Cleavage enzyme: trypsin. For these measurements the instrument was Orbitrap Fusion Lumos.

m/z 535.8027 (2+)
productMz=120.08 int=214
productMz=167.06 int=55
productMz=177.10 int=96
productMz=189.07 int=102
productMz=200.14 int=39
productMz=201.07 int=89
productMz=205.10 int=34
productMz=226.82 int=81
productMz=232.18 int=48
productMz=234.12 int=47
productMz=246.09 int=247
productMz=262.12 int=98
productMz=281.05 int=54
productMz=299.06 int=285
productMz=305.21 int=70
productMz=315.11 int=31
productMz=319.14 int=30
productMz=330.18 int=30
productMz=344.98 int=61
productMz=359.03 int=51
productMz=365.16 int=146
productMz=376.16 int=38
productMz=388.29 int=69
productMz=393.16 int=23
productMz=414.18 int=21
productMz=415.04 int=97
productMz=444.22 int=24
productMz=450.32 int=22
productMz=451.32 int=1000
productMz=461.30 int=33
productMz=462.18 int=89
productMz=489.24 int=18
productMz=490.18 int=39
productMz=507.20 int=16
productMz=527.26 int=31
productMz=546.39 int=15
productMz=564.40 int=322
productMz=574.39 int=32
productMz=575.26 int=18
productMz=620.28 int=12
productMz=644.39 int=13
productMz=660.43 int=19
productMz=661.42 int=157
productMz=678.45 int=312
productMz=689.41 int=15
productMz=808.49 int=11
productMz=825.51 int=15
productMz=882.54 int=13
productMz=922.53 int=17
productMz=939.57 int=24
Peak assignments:
y(1) +K(tmtpro) 451.32
y(2) +L 564.40
y(3) +N 678.45
y(4) +F 825.51
y(5) +G 882.54
y(6) +G 939.57
b(2) +MG 189.07
b(3) +G 246.09
b(4) +F 393.16
b(5) +N 507.20
b(6) +L 620.28
y(2)-H2O 546.39
y(3)-H2O 660.43
y(3)-NH3 661.42
y(4)-NH3 808.49
y(6)-NH3 922.53
b(5)-NH3 490.18
a(4) 365.16
int(GF-CO) 177.10
int(GF) 205.10
int(FN-CO) 234.12
int(FN) 262.12
int(GFN) 319.14
int(GGFN) 376.16
imm F 120.08
cleaved tag 305.21
Suggested sequence: MGGFNLK(tmtpro), secure
Error: -0.6 ppm
Cleavages seen: 6 of 6
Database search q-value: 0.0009
Observed mass: 1069.591 Da